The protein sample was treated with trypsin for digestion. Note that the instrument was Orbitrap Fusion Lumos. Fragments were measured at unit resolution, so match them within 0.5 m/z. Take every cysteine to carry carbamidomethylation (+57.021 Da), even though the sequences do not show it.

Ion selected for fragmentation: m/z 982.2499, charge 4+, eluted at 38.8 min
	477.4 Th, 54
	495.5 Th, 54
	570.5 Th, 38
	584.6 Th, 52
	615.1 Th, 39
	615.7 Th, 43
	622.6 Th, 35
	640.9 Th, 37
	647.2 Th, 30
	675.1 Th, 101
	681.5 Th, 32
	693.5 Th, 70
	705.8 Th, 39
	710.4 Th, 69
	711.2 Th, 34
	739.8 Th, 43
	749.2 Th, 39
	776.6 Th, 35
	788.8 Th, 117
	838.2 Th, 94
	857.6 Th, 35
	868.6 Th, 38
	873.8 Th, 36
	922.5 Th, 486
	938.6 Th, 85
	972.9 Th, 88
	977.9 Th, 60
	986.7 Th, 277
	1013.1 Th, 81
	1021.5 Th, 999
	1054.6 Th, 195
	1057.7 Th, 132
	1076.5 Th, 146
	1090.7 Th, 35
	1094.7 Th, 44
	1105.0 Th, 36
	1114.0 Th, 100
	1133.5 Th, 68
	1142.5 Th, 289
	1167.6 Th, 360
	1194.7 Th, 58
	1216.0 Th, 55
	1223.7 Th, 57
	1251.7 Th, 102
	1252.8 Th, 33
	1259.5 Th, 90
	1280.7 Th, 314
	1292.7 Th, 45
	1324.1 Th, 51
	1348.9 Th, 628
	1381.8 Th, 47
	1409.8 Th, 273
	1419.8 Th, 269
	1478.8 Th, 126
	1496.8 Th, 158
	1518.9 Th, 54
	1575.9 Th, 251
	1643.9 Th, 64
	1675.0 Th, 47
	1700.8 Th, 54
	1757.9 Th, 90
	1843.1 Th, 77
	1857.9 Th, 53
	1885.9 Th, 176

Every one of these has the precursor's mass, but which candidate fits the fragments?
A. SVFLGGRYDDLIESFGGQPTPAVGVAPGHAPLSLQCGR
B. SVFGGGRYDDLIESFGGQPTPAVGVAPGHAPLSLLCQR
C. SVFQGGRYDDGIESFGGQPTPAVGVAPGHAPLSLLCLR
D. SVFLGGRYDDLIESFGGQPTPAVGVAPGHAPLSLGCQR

Select B (SVFGGGRYDDLIESFGGQPTPAVGVAPGHAPLSLLCQR). b and y ions with a match: 8 for A, 41 for B, 4 for C and 8 for D.

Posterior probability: 99%
Peak annotations: y(6) at 776.6, y(8) +PL at 986.7, y(9) +A at 1057.7, y(10) +H at 1194.7, y(11) +G at 1251.7, y(12) +P at 1348.9, y(12)²⁺ at 675.1, y(13) +A at 1419.8, y(13)²⁺ at 710.4, y(14) +V at 1518.9, y(15) +G at 1575.9, y(15)²⁺ at 788.8, y(16) +V at 1675.0, y(16)²⁺ at 838.2, y(17)²⁺ +A at 873.8, y(18) +P at 1843.1, y(19)²⁺ +T at 972.9, y(20)²⁺ +P at 1021.5, y(22)²⁺ +GQ at 1114.0, y(23)²⁺ +G at 1142.5, y(24)²⁺ +F at 1216.0, y(25)²⁺ +S at 1259.5, y(26)²⁺ +E at 1324.1, b(10) at 1054.6, b(11) +L at 1167.6, b(12) +I at 1280.7, b(12)²⁺ at 640.9, b(13) +E at 1409.8, b(14) +S at 1496.8, b(15) +F at 1643.9, b(16) +G at 1700.8, b(17) +G at 1757.9, b(18) +Q at 1885.9, b(14)-H2O at 1478.8, a(6) at 477.4, a(13) at 1381.8, a(18) at 1857.9, b(9)-NH3 or y(18)²⁺ at 922.5, y(21)-H2O²⁺ or y(21)-NH3²⁺ at 1076.5, prec-H2O⁴⁺ at 977.9, y(11)+i at 1252.8